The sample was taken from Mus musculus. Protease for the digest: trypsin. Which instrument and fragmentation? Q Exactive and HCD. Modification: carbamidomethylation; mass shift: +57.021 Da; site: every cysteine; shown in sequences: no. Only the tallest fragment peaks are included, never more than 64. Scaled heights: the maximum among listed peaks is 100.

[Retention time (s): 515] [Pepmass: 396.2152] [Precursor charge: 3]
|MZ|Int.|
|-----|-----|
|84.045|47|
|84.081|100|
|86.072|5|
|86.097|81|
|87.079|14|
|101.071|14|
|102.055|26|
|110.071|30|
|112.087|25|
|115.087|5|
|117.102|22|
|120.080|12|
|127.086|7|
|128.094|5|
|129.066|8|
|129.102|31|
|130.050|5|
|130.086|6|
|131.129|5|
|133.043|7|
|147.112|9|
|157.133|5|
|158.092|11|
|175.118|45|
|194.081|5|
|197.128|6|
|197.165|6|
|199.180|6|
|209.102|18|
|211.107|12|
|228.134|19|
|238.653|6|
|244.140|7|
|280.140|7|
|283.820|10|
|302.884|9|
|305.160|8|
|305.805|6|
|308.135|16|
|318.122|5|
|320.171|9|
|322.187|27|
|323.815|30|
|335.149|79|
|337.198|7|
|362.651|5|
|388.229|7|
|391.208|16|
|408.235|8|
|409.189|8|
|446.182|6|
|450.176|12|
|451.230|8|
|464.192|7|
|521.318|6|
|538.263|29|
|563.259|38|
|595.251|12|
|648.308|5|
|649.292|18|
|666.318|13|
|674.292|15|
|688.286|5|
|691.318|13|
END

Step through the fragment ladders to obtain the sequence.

Precursor m/z = 396.2152, charge = 3+, neutral mass = 1185.624 Da.

y series, read from the C-terminus, starting from water plus a proton (19.018):
y1 175.118: +156.100 = R
y2 322.187: +147.069 = F
y3 451.230: +129.043 = E
y4 538.263: +87.033 = S
y5 666.318: +128.055 = Q
The whole peptide (MH+) lies 520.31 above the last y ion, matching a stretch that the mass alone does not identify

b ions in order from the N-terminus, measured from a proton (1.007):
b? 337.198: +336.191 = a stretch that the mass alone does not identify
b? 408.235: +71.037 = A
b? 521.318: +113.083 = L/I

Reading, N- to C-terminus: [gap 336.191]ALQSEFR (unresolved stretches are given as masses). Leu and Ile weigh the same, so both are written L.

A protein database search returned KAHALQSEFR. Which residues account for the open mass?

KAH weighs 336.191, for the gap of 336.191.
The peptide's calculated mass is 1185.625 Da.

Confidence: 99%
Interpreted peaks: {"immonium K-NH3": 84.081, "immonium L/I": 86.097, "immonium E-H2O": 84.045, "y1": 175.118, "immonium H": 110.071, "y4": 538.263, "y2": 322.187, "immonium E": 102.055, "immonium R-NH3": 112.087, "y5-NH3": 649.292, "b4-NH3": 391.208, "immonium Q": 101.071, "y5": 666.318, "immonium F": 120.080, "y1-NH3": 158.092, "b3-NH3": 320.171, "y2-NH3": 305.160, "y3": 451.230, "b4": 408.235, "int(AHA)": 280.140, "b3": 337.198, "b5": 521.318, "y5-H2O": 648.308}